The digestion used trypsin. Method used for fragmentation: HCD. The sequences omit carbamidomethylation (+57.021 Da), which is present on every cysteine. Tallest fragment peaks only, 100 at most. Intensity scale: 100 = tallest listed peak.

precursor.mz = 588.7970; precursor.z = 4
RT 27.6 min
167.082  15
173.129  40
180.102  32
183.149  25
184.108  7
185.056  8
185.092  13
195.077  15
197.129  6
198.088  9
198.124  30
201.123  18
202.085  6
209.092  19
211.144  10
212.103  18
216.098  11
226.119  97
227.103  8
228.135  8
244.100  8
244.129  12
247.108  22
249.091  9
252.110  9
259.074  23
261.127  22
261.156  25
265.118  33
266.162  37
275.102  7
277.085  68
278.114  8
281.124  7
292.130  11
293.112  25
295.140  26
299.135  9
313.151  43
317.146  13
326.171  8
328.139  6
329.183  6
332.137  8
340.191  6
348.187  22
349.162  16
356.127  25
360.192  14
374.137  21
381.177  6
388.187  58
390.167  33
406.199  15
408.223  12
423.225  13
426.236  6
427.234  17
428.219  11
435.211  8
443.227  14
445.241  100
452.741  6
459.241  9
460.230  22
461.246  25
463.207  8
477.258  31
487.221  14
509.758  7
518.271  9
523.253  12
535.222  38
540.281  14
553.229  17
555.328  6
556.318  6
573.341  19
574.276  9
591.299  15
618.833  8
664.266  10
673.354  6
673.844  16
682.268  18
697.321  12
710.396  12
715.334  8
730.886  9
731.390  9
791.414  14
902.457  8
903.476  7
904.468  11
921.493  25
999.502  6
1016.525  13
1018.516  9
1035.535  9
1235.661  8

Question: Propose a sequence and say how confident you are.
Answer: EYLM[Oxidation]EPLPQSINPNHKPSNK [confident, 99%]

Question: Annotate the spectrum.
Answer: y2-NH3 (244.13) | y2 (261.16) | a2 (265.12) | b2-H2O (275.10) | internal-PSN-H2O (281.12) | b2 (293.11) | internal-PQS-H2O (295.14) | internal-PSN (299.14) | internal-PQS (313.15) | internal-QSI (329.18) | y3 (348.19) | internal-PNH (349.16) | internal-M[Oxidation]EP-H2O (356.13) | internal-M[Oxidation]EP (374.14) | b3-H2O (388.19) | internal-LM[Oxidation]E (390.17) | b3 (406.20) | internal-LPQS (426.24) | y4-H2O (427.23) | y4-NH3 (428.22) | internal-QSIN (443.23) | y4 (445.24) | y8-NH3²⁺ (452.74) | y8²⁺ (461.25) | internal-NPNH (463.21) | internal-PNHK (477.26) | internal-LM[Oxidation]EP (487.22) | y9-NH3²⁺ (509.76) | y9²⁺ (518.27) | b4-H2O (535.22) | internal-PQSIN (540.28) | b4 (553.23) | y5-H2O (555.33) | y5-NH3 (556.32) | y5 (573.34) | b5-H2O (664.27) | y12-H2O²⁺ (673.35) | y12-NH3²⁺ (673.84) | b5 (682.27) | y6 (710.40) | b6-CH4SO (715.33) | y13²⁺ (730.89) | y13²⁺ isotope (731.39) | y8-H2O (903.48) | y8-NH3 (904.47) | y8 (921.49) | y9-NH3 (1018.52) | y9 (1035.54) | y11 (1235.66)